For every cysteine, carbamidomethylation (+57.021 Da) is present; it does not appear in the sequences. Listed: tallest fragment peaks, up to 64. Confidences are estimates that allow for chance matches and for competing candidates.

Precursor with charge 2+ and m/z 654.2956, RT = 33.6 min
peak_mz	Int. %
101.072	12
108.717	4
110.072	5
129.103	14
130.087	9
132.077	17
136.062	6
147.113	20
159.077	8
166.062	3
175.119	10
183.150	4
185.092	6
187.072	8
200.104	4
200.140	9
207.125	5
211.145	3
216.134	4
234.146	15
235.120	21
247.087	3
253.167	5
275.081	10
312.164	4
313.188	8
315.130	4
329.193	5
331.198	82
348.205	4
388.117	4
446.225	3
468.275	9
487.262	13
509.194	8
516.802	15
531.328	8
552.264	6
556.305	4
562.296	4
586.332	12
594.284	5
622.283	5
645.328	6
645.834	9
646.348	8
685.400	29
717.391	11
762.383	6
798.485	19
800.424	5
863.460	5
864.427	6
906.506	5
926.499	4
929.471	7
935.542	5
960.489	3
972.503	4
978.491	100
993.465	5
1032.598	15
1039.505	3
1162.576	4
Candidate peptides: {"DAQEM[Oxidation]ADSLGVR": "90%"}
Mods: oxidation on M5
Monoisotopic mass: 1306.5823 Da
Share of listed intensity explained: 15%
Bonds covered: 7 of 11
Protein's organism: Homo sapiens
Precursor neutral mass: 1306.577 Da
Marked peaks:
m/z 175.119: y(1)
m/z 531.328: y(5)
m/z 646.348: y(6)
m/z 717.391: y(7)
m/z 864.427: y(8)
m/z 993.465: y(9)
m/z 187.072: b(2)
m/z 315.130: b(3)
m/z 800.424: y(8)-CH4SO
m/z 929.471: y(9)-CH4SO
m/z 552.264: y(10)-H2O(2+)
m/z 159.077: a(2)
m/z 101.072: immonium Q
Probable co-eluting peptide: NCPHIVVGTPGR (2+, m/z 653.84): b(2) 275.081, y(3) 329.193, y(5) 487.262, b(4) 509.194, y(6) 586.332, y(7) 685.400, y(8) 798.485, y(9) 935.542, b(9) 978.491, y(10) 1032.598

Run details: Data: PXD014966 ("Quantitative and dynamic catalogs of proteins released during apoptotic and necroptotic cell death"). Derived from Homo sapiens. The sample: time: 1 h; method: label-free. Digestion protease: trypsin. Fragmentation mode: HCD.